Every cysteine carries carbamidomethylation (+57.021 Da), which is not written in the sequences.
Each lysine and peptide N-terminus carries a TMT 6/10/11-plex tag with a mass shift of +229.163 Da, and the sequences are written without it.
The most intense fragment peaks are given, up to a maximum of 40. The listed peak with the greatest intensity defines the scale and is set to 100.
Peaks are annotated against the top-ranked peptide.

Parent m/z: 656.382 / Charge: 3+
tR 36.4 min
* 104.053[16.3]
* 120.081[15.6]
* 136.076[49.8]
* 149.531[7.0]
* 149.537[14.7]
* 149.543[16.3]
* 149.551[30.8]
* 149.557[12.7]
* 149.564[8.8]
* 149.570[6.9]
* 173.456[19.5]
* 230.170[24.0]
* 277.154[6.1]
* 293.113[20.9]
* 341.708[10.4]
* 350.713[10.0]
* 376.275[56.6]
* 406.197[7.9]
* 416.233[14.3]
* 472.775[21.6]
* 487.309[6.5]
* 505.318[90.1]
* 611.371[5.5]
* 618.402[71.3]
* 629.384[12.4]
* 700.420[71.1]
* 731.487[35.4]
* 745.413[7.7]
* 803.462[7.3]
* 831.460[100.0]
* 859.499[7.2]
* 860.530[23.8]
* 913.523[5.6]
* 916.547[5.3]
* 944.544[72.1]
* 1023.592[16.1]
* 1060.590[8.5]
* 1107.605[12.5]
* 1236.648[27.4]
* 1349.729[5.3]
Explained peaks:
* 376.275 = y1
* 505.318 = y2
* 618.402 = y3
* 731.487 = y4
* 860.530 = y5
* 1023.592 = y6
* 629.384 = b5
* 700.420 = b6
* 831.460 = b7
* 944.544 = b8
* 1107.605 = b9
* 1236.648 = b10
* 1349.729 = b11
* 487.309 = y2-H2O
* 611.371 = b5-H2O
* 803.462 = a7
* 916.547 = a8
* 277.154 = int LY
* 293.113 = int YE
* 406.197 = int LYE
* 104.053 = immonium M
* 136.076 = immonium Y
* 230.170 = intact tag
Hits:
1. AGLGTAMLYELIEK | confident
Calculated monoisotopic mass: 1966.1215 Da
Matched intensity: 77%
Bonds covered: 9 of 13
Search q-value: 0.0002
Source protein: E3 ubiquitin-protein ligase RNF25 (RNF25, Q96BH1)
Organism: Homo sapiens
Order taken from the database: A1-T5

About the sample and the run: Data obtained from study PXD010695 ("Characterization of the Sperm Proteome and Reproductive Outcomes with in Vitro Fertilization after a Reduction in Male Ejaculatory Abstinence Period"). Sample: Homo sapiens. Experimental condition: material: sperm from semen; clinical group: normal. Digestion enzyme: trypsin. MS instrument: Orbitrap Fusion | fragmentation: HCD.